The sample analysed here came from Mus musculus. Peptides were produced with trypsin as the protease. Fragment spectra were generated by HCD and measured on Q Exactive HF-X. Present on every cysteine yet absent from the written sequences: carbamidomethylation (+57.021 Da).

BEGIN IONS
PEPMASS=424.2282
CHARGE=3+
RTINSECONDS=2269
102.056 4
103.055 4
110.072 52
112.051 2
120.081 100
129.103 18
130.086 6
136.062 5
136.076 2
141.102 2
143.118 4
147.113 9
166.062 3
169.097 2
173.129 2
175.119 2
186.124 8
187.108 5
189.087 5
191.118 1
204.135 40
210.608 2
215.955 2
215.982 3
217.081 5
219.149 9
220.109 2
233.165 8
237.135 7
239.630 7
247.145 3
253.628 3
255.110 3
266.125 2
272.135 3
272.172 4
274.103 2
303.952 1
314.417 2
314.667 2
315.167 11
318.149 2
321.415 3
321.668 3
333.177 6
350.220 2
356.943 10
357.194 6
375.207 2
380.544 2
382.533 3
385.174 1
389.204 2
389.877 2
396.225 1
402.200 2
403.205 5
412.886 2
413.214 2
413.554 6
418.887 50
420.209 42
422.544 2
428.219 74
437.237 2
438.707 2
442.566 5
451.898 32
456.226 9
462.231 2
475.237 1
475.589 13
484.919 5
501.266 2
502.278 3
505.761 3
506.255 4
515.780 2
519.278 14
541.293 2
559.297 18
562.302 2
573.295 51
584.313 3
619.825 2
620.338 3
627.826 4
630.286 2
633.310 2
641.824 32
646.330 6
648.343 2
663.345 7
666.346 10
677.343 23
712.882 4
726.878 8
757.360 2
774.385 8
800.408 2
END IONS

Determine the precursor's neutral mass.
Taking the proton mass 1.00728 off the m/z and then multiplying by 3 gives 1269.663 Da.

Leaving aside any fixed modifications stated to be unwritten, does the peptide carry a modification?
No modifications to list.

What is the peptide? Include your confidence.
* FLVHQGSVNNR | strong

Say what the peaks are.
immonium F = 120.081, immonium H = 110.072, y8++ = 456.226, y7 = 774.385, a2 = 233.165, b6-NH3++ = 333.177, y6 = 646.330, y3 = 403.205, y9++ = 505.761, y2-NH3 = 272.135, y4 = 502.278, y1 = 175.119, y10+++ = 375.207, y7-NH3 = 757.360, y10++ = 562.302, internal-LVH = 350.220